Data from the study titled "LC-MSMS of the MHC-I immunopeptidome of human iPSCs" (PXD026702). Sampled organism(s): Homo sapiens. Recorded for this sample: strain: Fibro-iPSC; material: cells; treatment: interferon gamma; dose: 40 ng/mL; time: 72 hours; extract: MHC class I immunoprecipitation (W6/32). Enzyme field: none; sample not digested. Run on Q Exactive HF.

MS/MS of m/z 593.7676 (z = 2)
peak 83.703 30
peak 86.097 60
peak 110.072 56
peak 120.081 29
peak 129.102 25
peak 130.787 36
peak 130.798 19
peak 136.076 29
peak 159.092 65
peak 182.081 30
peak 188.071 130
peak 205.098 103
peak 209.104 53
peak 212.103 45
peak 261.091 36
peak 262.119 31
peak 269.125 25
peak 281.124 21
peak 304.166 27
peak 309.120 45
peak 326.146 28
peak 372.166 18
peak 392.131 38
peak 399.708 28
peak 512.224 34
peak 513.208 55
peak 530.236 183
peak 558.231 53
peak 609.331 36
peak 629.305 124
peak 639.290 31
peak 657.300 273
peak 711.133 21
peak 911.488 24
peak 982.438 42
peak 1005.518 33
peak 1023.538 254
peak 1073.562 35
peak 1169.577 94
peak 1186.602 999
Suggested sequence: HAYEGVPNGGW
ID confidence: very high
Modified residues: none
Intensity explained: 35%
Cleavages seen: 6 of 10
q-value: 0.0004
Precursor neutral mass: 1185.521 Da
Residues whose order the peaks leave open: H1-A2, E4-G5, P7-G9
Ions assigned:
peak 83.703 30 none
peak 86.097 60 none
peak 110.072 56 imm. H
peak 120.081 29 none
peak 129.102 25 none
peak 130.787 36 none
peak 130.798 19 none
peak 136.076 29 imm. Y
peak 159.092 65 imm. W
peak 182.081 30 none
peak 188.071 130 none
peak 205.098 103 y1
peak 209.104 53 b2
peak 212.103 45 none
peak 261.091 36 none
peak 262.119 31 y2
peak 269.125 25 int(PNG)
peak 281.124 21 none
peak 304.166 27 none
peak 309.120 45 none
peak 326.146 28 int(PNGG)
peak 372.166 18 b3
peak 392.131 38 none
peak 399.708 28 none
peak 512.224 34 none
peak 513.208 55 y5-NH3
peak 530.236 183 y5
peak 558.231 53 b5
peak 609.331 36 none
peak 629.305 124 y6
peak 639.290 31 b6-H2O
peak 657.300 273 b6
peak 711.133 21 none
peak 911.488 24 none
peak 982.438 42 b10
peak 1005.518 33 none
peak 1023.538 254 none
peak 1073.562 35 none
peak 1169.577 94 none
peak 1186.602 999 none